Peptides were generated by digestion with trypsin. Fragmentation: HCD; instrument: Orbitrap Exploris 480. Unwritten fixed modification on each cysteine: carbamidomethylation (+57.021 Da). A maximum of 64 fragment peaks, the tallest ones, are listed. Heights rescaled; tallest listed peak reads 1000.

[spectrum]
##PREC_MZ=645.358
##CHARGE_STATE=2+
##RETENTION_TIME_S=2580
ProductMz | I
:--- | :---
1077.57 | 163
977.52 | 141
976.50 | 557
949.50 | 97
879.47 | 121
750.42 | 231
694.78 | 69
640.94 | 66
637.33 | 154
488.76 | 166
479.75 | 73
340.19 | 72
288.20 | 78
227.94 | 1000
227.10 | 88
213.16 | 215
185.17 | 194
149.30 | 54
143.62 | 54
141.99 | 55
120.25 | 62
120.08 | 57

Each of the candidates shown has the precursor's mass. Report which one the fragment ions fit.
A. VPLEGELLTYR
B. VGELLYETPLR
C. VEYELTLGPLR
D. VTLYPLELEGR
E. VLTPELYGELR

Candidate E: VLTPELYGELR.

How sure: 0.99
Marked peaks:
  288.20 y2
  637.33 y5
  750.42 y6
  879.47 y7
  976.50 y8
  488.76 y8²⁺
  1077.57 y9
  213.16 b2
  479.75 y8-H2O²⁺
  185.17 a2
  227.10 internal PE
  340.19 internal PEL